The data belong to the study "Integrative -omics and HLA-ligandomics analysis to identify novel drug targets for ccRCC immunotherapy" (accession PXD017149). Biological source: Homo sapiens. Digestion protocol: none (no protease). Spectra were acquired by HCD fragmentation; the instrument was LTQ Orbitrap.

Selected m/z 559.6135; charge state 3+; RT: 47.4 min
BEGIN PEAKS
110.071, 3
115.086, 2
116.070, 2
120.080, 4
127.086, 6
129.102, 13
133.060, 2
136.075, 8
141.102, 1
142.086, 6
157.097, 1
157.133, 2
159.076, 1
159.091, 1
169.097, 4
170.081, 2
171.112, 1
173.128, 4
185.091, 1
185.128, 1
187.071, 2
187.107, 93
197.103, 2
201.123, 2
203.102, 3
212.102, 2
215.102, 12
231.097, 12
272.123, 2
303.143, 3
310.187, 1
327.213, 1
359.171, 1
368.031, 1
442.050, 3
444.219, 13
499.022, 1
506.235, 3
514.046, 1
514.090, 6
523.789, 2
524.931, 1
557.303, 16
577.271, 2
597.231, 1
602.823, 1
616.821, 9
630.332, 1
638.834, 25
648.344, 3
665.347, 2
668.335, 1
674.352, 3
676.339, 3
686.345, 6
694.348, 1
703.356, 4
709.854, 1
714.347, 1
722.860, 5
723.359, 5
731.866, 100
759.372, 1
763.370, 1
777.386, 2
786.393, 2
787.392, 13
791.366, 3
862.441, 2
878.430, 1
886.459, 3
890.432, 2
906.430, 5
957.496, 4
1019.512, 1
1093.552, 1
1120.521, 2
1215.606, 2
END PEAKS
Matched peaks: 231.097 -> y2 +PD | 444.219 -> y4 +GR | 557.303 -> y5 +L | 686.345 -> y6 +E | 787.392 -> y7 +T | 886.459 -> y8 +V | 957.496 -> y9 +A | 638.834 -> y11^2 +YR | 703.356 -> y12^2 +E | 731.866 -> y13^2 +G | 215.102 -> b2 +DV | 272.123 -> b3 +G | 791.366 -> b7 | 890.432 -> b8 +V | 1120.521 -> b10 +TE | 668.335 -> y6-H2O | 694.348 -> y12-H2O^2 | 722.860 -> y13-H2O^2 | 723.359 -> y13-NH3^2 | 1215.606 -> b11-H2O | 187.107 -> a2 | 763.370 -> a7 | 862.441 -> a8 | 129.102 -> int. VG-CO | 157.097 -> int. VG | 159.076 -> int. GE-CO | 171.112 -> int. AV | 173.128 -> int. VT-CO | 187.071 -> int. GE | 201.123 -> int. VT | 327.213 -> int. RAV | 506.235 -> int. GEYR | 136.075 -> imm Y
Interpretation: DVGEYRAVTELGRPD (confidence 99%)
Mods: none | Chemical formula: C71H113N21O26 | Precursor mass error: +1.3 ppm | Bonds covered: 10 of 14 | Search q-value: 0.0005 | From protein: HLA class II histocompatibility antigen, DR beta 5 chain (HLA-DRB5, Q30154) | Organism: Homo sapiens | Observed mass: 1675.819 Da | Order not shown by the fragments: D1-V2, Y5-R6, G12-R13, P14-D15